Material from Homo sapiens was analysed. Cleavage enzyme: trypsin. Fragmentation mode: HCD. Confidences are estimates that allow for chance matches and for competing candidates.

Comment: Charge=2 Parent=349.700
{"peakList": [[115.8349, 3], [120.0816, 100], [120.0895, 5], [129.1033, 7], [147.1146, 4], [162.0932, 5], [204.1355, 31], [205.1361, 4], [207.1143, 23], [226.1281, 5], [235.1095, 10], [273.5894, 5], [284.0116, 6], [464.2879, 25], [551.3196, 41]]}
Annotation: [(147.1146, "y1"), (204.1355, "y2"), (464.2879, "y4"), (551.3196, "y5"), (235.1095, "b2"), (129.1033, "y1-H2O"), (207.1143, "a2"), (120.0816, "Imm-F")]
Peptide call: FSLFGK
Assignment confidence: 0.85
Runners-up: FSIFGK (prob. 0.10)
Mods: none
Chemical formula: C35H51N7O8
Theoretical neutral mass: 697.3799 Da
Bonds covered: 4 of 5
Precursor neutral mass: 697.385 Da
Order taken from the database: L3-F4